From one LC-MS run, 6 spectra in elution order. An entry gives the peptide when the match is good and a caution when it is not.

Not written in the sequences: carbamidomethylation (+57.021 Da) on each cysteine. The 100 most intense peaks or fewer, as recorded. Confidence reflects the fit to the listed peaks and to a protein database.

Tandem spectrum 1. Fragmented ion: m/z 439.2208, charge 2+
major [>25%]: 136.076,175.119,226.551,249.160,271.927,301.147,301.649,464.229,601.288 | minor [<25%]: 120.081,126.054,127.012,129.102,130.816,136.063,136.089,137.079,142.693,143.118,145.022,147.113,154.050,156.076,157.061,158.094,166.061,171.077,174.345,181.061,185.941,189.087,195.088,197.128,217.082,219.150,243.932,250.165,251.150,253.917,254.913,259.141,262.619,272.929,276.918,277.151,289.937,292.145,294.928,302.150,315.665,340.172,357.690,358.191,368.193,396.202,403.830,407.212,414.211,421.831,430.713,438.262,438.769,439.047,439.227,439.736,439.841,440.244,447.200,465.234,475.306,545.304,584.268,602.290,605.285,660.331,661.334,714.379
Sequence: YLHGMTR
Reliability: 98%
Modifications: none; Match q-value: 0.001
Fragment ions: 136.076 -> Imm-Y; 137.079 -> Imm-Y isotope; 158.094 -> y1-NH3+; 175.119 -> y1+; 195.088 -> internal HG; 249.160 -> a2+; 250.165 -> a2+ isotope; 251.150 -> internal LH; 259.141 -> b2-H2O+; 292.145 -> y5-H2O++; 301.147 -> y5++; 301.649 -> y5++ isotope; 302.150 -> y5++ 2nd isotope; 357.690 -> y6++; 358.191 -> y6++ isotope; 396.202 -> b3-H2O+; 407.212 -> y3+; 414.211 -> b3+; 430.713 -> p-NH3++; 447.200 -> y4-NH3+; 464.229 -> y4+; 465.234 -> y4+ isotope; 584.268 -> b5-H2O+; 601.288 -> y5+; 602.290 -> y5+ isotope; 714.379 -> y6+

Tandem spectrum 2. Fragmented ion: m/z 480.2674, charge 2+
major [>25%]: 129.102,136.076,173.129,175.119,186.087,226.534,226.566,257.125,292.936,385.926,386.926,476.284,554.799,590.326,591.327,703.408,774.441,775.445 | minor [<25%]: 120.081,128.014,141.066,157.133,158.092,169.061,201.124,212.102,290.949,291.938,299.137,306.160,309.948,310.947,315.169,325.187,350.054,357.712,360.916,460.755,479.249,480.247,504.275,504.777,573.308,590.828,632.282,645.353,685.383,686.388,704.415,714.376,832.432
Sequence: ANALNSLTR
Reliability: 99%
Modifications: none; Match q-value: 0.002; Source protein: Myosin 5 (FOMPIDRAFT_100965, S8DW45)
Fragment ions: 158.092 -> a2+; 169.061 -> b2-NH3+; 175.119 -> y1+; 186.087 -> b2+; 257.125 -> b3+; 315.169 -> internal LNS; 476.284 -> y4+; 590.326 -> y5+; 591.327 -> y5+ isotope; 703.408 -> y6+; 704.415 -> y6+ isotope; 774.441 -> y7+; 775.445 -> y7+ isotope

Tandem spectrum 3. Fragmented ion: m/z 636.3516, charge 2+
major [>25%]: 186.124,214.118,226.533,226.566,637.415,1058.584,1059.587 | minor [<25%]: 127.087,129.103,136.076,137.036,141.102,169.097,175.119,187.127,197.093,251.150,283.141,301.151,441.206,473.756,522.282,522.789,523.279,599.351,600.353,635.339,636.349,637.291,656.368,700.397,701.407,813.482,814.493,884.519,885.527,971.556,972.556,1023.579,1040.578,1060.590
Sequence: NVSSAITPVVER
Reliability: 99%
Modifications: none; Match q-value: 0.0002; Source protein: Enhancer of mRNA-decapping protein 4 WD40 repeat region domain-containing protein (FOMPIDRAFT_1026825, S8ESN7)
Fragment ions: 175.119 -> y1+; 186.124 -> a2+; 187.127 -> a2+ isotope; 197.093 -> b2-NH3+; 214.118 -> b2+; 283.141 -> b3-H2O+; 301.151 -> b3+; 441.206 -> b5-H2O+; 599.351 -> y5+; 600.353 -> y5+ isotope; 636.349 -> p++; 700.397 -> y6+; 813.482 -> y7+; 814.493 -> y7+ isotope; 884.519 -> y8+; 885.527 -> y8+ isotope; 971.556 -> y9+; 972.556 -> y9+ isotope; 1040.578 -> y10-H2O+; 1058.584 -> y10+; 1059.587 -> y10+ isotope; 1060.590 -> y10+ 2nd isotope

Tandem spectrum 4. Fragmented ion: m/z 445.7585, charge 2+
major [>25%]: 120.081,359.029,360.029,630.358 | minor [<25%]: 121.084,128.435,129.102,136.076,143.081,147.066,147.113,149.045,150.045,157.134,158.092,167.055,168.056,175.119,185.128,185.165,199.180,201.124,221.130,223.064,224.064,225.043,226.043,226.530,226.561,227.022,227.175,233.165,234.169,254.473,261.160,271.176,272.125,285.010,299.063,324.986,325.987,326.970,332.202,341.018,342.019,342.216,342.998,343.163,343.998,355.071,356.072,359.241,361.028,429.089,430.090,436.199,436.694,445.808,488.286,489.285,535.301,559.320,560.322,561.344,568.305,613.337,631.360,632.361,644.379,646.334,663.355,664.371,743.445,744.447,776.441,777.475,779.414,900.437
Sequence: FLAAEALR
Reliability: 99%
Modifications: none; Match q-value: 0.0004
Fragment ions: 120.081 -> Imm-F; 121.084 -> Imm-F isotope; 158.092 -> y1-NH3+; 175.119 -> y1+; 233.165 -> a2+; 234.169 -> a2+ isotope; 261.160 -> b2+; 271.176 -> y2-NH3+; 272.125 -> internal AAE; 332.202 -> b3+; 342.216 -> y3-NH3+; 343.163 -> internal AAEA; 359.241 -> y3+; 488.286 -> y4+; 489.285 -> y4+ isotope; 559.320 -> y5+; 560.322 -> y5+ isotope; 613.337 -> y6-NH3+; 630.358 -> y6+; 631.360 -> y6+ isotope; 632.361 -> y6+ 2nd isotope; 743.445 -> y7+; 744.447 -> y7+ isotope

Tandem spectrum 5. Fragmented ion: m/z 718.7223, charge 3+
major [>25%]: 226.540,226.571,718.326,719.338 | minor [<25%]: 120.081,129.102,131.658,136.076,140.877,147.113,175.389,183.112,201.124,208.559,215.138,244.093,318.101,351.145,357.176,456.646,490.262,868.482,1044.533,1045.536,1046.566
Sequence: QALLASGVQIEGLQQQGQASK
Reliability: 60%
Fragment ions: 129.102 -> y1-H2O+; 147.113 -> y1+; 490.262 -> y5+; 868.482 -> b9+; 1044.533 -> y10+; 1045.536 -> y10+ isotope

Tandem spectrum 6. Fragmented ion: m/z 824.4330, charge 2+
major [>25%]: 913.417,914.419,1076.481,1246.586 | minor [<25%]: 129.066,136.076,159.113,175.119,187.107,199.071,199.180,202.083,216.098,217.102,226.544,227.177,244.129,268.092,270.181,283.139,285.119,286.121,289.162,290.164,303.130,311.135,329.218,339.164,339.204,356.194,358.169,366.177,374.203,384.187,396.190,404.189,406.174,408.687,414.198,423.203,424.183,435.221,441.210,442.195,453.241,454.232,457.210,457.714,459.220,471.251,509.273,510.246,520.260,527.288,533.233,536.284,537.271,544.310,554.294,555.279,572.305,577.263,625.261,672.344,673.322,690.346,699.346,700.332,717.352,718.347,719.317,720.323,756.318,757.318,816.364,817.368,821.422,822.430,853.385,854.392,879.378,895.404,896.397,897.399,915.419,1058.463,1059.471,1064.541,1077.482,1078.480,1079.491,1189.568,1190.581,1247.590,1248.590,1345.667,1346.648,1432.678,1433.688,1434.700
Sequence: IIEDLGSVSYPEGIR
Reliability: 90%
Modifications: none; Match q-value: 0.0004; Source protein: MI domain-containing protein (FOMPIDRAFT_1146531, S8E5P2)
Fragment ions: 136.076 -> Imm-Y; 175.119 -> y1+; 199.180 -> a2+; 227.177 -> b2+; 453.241 -> b4-H2O+; 471.251 -> b4+; 554.294 -> y5-NH3+; 717.352 -> y6-NH3+; 821.422 -> y7+; 822.430 -> y7+ isotope; 1064.541 -> y10+
Apparently also in the isolation window: TNSVGLYPPWEDGGR, charge 2, m/z 824.39; its peaks: 216.098 -> b2+; 289.162 -> y3+; 303.130 -> b3+; 404.189 -> y4+; 459.220 -> b5+; 533.233 -> y5+; 572.305 -> b6+; 719.317 -> y6+; 816.364 -> y7+; 913.417 -> y8+; 1076.481 -> y9+; 1189.568 -> y10+; 1246.586 -> y11+; 1345.667 -> y12+

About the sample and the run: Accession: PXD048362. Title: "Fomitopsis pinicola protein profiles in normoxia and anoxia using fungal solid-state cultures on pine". Organism of origin: Fomitopsis pinicola. Protein digestion was performed with trypsin. Spectrometer: Orbitrap Exploris 480.